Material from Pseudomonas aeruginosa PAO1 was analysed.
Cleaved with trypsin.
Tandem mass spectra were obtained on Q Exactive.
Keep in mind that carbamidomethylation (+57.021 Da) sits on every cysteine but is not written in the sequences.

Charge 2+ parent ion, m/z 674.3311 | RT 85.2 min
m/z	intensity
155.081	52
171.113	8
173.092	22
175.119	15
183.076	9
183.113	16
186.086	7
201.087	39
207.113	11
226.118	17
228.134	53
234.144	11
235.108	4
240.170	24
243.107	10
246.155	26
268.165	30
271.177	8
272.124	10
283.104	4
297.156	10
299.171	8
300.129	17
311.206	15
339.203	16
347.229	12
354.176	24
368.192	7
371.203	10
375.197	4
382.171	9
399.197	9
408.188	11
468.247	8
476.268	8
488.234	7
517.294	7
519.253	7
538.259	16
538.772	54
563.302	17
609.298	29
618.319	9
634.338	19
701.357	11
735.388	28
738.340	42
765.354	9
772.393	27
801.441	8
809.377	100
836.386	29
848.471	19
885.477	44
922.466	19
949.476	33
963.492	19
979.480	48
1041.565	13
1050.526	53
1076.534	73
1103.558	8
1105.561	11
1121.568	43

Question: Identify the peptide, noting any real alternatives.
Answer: EAAPGIAEAYEAR (firm)

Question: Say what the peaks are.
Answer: 809.38: y7 | 1076.53: y10 | 538.77: y10++ | 979.48: y9 | 738.34: y6 | 201.09: b2 | 268.17: int(PGI) | 609.30: y5 | 246.16: y2 | 173.09: a2 | 922.47: y8 | 226.12: int(APG) | 538.26: y4 | 339.20: int(APGI) | 175.12: y1 | 408.19: b5-H2O | 272.12: b3 | 297.16: int(AAPG) | 183.08: b2-H2O | 468.25: int(PGIAE) | 375.20: y3

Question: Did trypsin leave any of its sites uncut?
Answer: None were missed.

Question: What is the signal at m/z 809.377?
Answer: Assignment for m/z 809.377: y7, i.e. the last 7 residues (AEAYEAR), charge 1+.

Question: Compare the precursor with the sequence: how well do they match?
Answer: m/z (calc) = 674.3306; error = +0.7 ppm.